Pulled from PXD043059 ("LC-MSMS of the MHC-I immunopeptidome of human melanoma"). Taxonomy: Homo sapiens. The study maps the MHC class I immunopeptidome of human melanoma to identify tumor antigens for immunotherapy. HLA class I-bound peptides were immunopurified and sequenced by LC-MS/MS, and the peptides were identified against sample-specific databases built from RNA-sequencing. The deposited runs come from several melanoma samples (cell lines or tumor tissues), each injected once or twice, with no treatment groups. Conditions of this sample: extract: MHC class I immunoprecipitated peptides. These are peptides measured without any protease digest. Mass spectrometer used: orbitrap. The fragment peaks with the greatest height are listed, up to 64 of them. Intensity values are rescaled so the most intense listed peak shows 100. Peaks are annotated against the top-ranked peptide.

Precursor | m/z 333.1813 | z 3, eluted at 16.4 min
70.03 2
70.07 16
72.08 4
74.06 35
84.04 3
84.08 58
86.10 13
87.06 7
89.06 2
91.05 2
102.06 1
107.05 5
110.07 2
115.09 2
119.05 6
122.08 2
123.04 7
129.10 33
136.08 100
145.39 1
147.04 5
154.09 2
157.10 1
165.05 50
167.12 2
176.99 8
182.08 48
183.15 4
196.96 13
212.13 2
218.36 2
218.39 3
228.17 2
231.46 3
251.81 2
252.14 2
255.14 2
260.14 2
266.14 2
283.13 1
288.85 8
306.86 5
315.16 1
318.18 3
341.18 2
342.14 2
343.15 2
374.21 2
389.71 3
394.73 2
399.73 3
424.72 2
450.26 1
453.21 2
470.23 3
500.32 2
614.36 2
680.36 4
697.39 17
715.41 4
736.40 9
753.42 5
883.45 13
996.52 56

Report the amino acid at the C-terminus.
Y, that is, tyrosine.

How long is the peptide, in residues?
Number of residues: 9.

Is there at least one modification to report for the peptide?
Nope.

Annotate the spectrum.
182.08: y1 +Y, 283.13: y2 +T, 228.17: b2 +KV, 500.32: b5 +KGS, 614.36: b6 +N, 715.41: b7 +T, 399.73: b8-H2O++, 72.08: immonium V, 74.06: immonium T, 84.08: immonium K-NH3, 87.06: immonium N, 136.08: immonium Y

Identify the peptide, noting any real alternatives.
KVKGSNTTY, probability 99%

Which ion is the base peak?
m/z 136.08 is due to immonium Y, that is, the immonium ion of tyrosine.

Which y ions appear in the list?
y1 and y2.

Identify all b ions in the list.
b2, b5, b6 and b7.